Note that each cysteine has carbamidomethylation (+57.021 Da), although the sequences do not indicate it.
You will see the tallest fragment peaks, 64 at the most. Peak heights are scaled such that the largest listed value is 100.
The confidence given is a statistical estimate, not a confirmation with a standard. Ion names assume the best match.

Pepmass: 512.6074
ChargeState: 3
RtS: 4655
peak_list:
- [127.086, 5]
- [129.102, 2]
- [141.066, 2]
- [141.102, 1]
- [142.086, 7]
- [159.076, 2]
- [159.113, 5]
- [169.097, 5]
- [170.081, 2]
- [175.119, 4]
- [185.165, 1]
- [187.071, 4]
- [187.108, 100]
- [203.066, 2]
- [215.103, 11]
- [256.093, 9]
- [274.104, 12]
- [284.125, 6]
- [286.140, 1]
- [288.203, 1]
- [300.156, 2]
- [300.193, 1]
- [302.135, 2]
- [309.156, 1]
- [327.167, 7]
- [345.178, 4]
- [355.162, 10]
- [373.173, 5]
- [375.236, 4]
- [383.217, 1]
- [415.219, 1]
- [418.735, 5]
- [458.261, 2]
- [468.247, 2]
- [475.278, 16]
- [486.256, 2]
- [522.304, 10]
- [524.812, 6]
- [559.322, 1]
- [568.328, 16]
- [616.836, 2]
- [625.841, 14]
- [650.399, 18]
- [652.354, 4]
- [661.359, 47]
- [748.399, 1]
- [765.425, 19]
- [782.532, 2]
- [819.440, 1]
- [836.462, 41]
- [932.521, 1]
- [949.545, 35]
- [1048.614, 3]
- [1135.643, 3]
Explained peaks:
ion	m/z
y1	175.119
y2	288.203
y3	375.236
y4	522.304
y5	650.399
y6	765.425
y6 2+	383.217
y7	836.462
y7 2+	418.735
y8	949.545
y8 2+	475.278
y9	1048.614
y9 2+	524.812
y10	1135.643
y10 2+	568.328
y11 2+	625.841
y12 2+	661.359
b2	215.103
b3	286.140
y6-NH3	748.399
y7-NH3	819.440
y8-NH3	932.521
y10-H2O 2+	559.322
y11-H2O 2+	616.836
y12-H2O 2+	652.354
a2	187.108
internal-AD-CO	159.076
internal-AD	187.071
internal-DS	203.066
internal-ADS-H2O	256.093
internal-ADS	274.104
internal-DSV-H2O	284.125
internal-LAD	300.156
internal-SVL	300.193
internal-DSV	302.135
internal-VADS	373.173
internal-DSVL	415.219
Shortlist:
- DVADSVLADKFSLR (confident, 99%)
Formula: C67H110N18O23 | Monoisotopic mass: 1534.7991 Da | Error: +0.8 ppm | Matched intensity: 87% | Cleavages seen: 12 of 13 | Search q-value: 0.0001 | Source protein: PsbP domain-containing protein 5 (KIW84_050957, A0A9D5AFB2) | Protein positions: 354-367 | Stretches of unproven order: D1-V2

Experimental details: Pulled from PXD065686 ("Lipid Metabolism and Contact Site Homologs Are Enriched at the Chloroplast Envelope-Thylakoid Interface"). Derived from Lathyrus oleraceus. The sample: material: chloroplast membrane fraction; extract: sucrose gradient membrane fraction, in-gel tryptic digest. The protease here was trypsin. Spectra were acquired on Orbitrap Eclipse.